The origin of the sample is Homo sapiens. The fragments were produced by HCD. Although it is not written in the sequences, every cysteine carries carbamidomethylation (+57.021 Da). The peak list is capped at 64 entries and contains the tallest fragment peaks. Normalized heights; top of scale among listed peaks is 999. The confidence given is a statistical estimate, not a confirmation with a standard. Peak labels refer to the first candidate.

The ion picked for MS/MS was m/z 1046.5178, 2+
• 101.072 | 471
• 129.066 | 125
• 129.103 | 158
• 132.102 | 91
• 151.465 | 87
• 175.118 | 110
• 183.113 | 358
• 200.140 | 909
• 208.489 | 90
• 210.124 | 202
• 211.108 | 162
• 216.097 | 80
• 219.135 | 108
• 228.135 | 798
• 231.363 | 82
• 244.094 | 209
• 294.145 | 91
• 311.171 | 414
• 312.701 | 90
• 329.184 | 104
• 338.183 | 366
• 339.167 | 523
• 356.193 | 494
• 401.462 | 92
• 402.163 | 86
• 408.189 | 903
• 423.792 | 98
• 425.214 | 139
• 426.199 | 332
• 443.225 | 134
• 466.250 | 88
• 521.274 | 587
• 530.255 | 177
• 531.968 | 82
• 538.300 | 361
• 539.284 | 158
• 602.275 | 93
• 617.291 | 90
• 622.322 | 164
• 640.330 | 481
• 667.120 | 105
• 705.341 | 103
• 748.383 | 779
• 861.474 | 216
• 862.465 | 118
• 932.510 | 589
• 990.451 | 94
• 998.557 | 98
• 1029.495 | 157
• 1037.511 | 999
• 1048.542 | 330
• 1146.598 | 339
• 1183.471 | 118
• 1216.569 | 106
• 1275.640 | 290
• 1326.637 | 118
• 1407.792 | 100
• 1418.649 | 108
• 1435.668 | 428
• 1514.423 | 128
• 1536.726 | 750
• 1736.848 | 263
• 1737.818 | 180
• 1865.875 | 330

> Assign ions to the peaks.
y1 +L = 132.102, y2 +S = 219.135, y7 = 748.383, y8 +L = 861.474, y9 +A = 932.510, y11 +VD = 1146.598, y12 +E = 1275.640, y13 +C = 1435.668, y14 +T = 1536.726, y16 +SL = 1736.848, b2 +QV = 228.135, b3 +Q = 356.193, b4 +S = 443.225, y6-H2O = 602.275, y13-NH3 = 1418.649, b2-H2O = 210.124, b2-NH3 = 211.108, b3-H2O = 338.183, b3-NH3 = 339.167, b4-H2O = 425.214, b4-NH3 = 426.199, b5-H2O = 538.300, b5-NH3 = 539.284, b6-NH3 = 640.330, b12-H2O = 1326.637, a1 = 101.072, a2 = 200.140, p-H2O++ = 1037.511, internal-QS = 216.097, internal-NE = 244.094, internal-QSL-H2O = 311.171, internal-QSL = 329.184, internal-GTNE = 402.163

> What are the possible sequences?
  QVQSLTCEVDALKGTNESL, probability 99%